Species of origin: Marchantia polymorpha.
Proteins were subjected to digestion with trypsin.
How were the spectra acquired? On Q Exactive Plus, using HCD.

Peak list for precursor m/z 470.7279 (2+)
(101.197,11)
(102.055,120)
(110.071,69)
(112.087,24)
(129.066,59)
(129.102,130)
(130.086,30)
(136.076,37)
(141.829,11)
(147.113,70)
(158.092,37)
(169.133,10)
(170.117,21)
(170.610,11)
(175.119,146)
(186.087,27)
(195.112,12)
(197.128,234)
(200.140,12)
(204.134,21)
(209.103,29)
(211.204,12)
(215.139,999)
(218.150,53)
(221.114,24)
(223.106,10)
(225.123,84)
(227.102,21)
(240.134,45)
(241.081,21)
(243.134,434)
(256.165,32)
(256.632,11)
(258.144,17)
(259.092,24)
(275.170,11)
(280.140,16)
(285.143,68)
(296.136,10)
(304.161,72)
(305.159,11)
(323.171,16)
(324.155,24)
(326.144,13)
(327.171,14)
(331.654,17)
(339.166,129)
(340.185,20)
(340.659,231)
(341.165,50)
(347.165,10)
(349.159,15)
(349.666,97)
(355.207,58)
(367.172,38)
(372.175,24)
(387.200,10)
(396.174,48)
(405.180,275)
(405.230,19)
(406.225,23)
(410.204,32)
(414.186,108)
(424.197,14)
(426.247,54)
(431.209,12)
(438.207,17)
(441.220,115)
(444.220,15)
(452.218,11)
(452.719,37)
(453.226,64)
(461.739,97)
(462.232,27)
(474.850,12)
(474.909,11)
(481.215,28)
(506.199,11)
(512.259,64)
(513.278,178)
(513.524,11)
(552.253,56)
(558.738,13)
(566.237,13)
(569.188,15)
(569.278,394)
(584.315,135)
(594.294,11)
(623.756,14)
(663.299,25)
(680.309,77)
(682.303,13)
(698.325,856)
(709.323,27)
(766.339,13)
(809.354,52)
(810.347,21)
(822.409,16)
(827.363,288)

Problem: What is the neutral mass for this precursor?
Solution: Using (m/z − 1.00728) × 2, the mass is 939.441 Da.

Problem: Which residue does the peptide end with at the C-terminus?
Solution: Arginine [R].

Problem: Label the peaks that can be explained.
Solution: 215.139 -> a2 | 698.325 -> y6 | 243.134 -> b2 | 569.278 -> y5 | 827.363 -> y7 | 405.180 -> y7-H2O²⁺ | 340.659 -> y6-H2O²⁺ | 175.119 -> y1 | 102.055 -> imm. E | 441.220 -> y3 | 414.186 -> y7²⁺ | 349.666 -> y6²⁺ | 225.123 -> b2-H2O | 680.309 -> y6-H2O | 304.161 -> y2 | 110.071 -> imm. H | 285.143 -> y5²⁺ | 512.259 -> y4 | 129.066 -> int GA | 552.253 -> y5-NH3 | 809.354 -> y7-H2O | 158.092 -> y1-NH3 | 209.103 -> int AH | 372.175 -> b3 | 112.087 -> imm. R-NH3 | 259.092 -> int EE | 241.081 -> int EE-H2O | 424.197 -> y3-NH3 | 766.339 -> b7 | 256.632 -> y4²⁺

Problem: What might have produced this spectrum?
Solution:
* LEEGAHER (firm, 99%)